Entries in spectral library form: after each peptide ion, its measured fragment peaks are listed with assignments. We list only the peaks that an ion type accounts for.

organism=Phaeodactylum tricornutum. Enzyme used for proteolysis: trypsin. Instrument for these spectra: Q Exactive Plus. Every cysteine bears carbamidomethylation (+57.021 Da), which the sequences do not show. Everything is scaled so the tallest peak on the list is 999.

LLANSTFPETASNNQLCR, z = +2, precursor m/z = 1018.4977
175.118: 56 y1 / 186.087: 36 internal AN / 199.179: 100 a2 / 202.082: 37 internal NS
227.174: 98 b2 / 273.118: 19 internal ANS / 299.170: 44 internal LAN / 335.148: 20 y2
448.234: 23 y3 / 645.295: 47 y11++ / 690.340: 21 y5 / 891.403: 99 y7
962.441: 90 y8 / 1063.492: 94 y9 / 1192.539: 47 y10 / 1271.584: 59 y11-H2O
1272.562: 57 y11-NH3 / 1289.587: 999 y11 / 1436.653: 231 y12 / 1537.689: 96 y13
1624.721: 98 y14 / 1738.763: 34 y15 / 1809.823: 20 y16
Estimated confidence: 99%

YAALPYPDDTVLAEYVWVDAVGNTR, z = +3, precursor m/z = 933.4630
201.086: 130 internal AE / 207.112: 113 a2 / 235.107: 423 b2 / 258.161: 132 internal VW-CO
261.122: 105 internal PY / 286.157: 107 internal VW / 306.144: 816 b3 / 314.171: 110 internal LAE
390.208: 136 y3 / 391.234: 165 a4 / 419.227: 192 b4 / 447.230: 528 y4
546.299: 227 y5 / 617.335: 641 y6 / 732.361: 895 y7 / 831.429: 627 y8
1017.509: 999 y9 / 1116.580: 306 y10 / 1206.569: 252 b11 / 1408.675: 121 y12
1519.737: 129 b14
Estimated confidence: 99%